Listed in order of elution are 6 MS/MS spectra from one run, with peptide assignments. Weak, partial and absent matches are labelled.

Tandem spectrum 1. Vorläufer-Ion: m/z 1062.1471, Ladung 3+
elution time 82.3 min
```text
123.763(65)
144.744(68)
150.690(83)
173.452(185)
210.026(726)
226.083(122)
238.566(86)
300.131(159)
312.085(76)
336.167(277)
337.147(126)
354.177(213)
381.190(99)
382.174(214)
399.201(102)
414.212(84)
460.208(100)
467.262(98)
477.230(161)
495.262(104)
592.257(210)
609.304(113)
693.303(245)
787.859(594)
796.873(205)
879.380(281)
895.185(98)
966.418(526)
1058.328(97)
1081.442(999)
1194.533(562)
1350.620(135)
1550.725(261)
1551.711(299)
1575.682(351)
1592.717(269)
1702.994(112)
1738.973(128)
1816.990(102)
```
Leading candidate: unknown

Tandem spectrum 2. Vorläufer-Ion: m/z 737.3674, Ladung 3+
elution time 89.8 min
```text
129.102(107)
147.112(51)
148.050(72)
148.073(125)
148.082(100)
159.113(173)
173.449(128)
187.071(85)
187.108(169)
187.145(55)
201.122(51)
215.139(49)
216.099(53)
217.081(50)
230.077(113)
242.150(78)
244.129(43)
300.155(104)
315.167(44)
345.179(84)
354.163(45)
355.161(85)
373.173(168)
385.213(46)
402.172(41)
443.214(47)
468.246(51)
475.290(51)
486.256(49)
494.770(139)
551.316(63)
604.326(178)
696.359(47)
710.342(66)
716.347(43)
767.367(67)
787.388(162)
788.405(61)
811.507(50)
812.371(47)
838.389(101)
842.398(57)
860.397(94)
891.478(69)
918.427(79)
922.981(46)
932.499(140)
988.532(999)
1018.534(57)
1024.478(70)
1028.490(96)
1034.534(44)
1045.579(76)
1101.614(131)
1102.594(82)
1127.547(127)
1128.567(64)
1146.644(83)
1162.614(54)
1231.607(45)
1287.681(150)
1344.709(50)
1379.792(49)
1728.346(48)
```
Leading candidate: unidentified
Part of the spectrum fits: SVGELPSTVESLQK/2 at m/z 737.39, with 147.112 y1 | 187.108 b2 | 244.129 b3 | 373.173 b4 | 475.290 y4 | 486.256 b5 | 604.326 y5 | 891.478 y8 | 988.532 y9 | 1101.614 y10 | 1287.681 y12

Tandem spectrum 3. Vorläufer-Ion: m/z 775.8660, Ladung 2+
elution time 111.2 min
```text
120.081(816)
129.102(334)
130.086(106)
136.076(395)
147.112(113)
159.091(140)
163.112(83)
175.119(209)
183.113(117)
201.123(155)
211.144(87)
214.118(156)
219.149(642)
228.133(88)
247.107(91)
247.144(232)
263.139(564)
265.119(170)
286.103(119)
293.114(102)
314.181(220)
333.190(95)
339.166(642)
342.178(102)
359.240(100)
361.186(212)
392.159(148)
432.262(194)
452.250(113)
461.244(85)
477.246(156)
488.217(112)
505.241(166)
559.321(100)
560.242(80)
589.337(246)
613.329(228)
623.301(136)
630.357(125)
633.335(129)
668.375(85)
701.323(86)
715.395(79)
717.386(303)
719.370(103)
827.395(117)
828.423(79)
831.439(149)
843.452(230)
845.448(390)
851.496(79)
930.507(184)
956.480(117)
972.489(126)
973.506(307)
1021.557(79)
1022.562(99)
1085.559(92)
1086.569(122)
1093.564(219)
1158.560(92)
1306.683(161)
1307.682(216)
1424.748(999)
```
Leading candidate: unassigned

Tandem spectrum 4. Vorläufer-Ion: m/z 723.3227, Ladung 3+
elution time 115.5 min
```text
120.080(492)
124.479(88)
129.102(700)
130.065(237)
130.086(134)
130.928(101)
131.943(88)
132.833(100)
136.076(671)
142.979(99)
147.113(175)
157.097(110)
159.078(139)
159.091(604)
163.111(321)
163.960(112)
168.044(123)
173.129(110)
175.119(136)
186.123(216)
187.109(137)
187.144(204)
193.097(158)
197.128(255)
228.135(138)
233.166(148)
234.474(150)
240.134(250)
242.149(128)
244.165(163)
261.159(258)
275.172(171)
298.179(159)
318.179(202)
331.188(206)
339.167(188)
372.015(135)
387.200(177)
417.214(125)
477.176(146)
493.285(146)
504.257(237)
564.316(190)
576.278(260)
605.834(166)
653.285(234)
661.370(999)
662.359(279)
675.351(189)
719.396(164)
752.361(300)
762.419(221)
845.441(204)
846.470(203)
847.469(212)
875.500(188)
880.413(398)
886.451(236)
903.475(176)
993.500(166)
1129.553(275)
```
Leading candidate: unknown

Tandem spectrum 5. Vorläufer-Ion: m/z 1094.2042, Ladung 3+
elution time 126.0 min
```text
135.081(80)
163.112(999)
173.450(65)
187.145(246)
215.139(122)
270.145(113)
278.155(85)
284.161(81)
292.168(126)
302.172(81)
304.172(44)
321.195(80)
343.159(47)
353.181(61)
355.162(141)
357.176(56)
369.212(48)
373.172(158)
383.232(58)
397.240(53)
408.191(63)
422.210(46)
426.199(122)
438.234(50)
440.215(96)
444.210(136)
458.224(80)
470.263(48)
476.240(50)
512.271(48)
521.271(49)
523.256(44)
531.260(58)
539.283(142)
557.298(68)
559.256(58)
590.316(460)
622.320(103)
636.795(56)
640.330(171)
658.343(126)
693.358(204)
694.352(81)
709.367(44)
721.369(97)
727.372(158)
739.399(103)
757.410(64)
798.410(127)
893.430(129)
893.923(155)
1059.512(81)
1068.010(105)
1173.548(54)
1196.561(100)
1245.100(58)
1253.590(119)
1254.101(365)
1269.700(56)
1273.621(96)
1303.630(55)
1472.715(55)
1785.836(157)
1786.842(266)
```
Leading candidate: unidentified

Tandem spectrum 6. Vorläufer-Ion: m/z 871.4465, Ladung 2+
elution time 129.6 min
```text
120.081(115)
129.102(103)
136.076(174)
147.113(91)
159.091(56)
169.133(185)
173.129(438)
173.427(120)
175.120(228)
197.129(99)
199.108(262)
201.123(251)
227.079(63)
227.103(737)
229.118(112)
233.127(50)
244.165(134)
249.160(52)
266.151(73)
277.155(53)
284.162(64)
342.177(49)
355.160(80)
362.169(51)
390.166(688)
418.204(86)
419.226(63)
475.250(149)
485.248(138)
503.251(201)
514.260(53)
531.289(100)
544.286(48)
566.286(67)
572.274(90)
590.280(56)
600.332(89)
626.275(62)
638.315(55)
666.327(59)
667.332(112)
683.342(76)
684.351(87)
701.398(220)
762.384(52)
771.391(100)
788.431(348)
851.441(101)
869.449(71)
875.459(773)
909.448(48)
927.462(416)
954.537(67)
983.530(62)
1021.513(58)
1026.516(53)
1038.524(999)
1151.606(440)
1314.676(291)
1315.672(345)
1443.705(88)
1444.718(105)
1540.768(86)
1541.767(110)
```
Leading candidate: not identified
Part of the spectrum fits: SLPEYLYSSGLLQDR/2 at m/z 870.94, with 175.120 y1 | 201.123 b2 | 418.204 y3 | 531.289 y4 | 590.280 b5 | 701.398 y6 | 788.431 y7 | 875.459 y8 | 1038.524 y9 | 1151.606 y10 | 1314.676 y11 | 1443.705 y12 | 1540.768 y13

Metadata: This one is from Homo sapiens. Sample details: strain: HEK293T; material: cells; genotype: 3x-FLAG-viperin overexpression; treatment: anti-FLAG pull-down; extract: anti-FLAG immunoprecipitation. The proteins underwent trypsin digestion. Mass spectrometer Orbitrap Fusion, fragmentation HCD.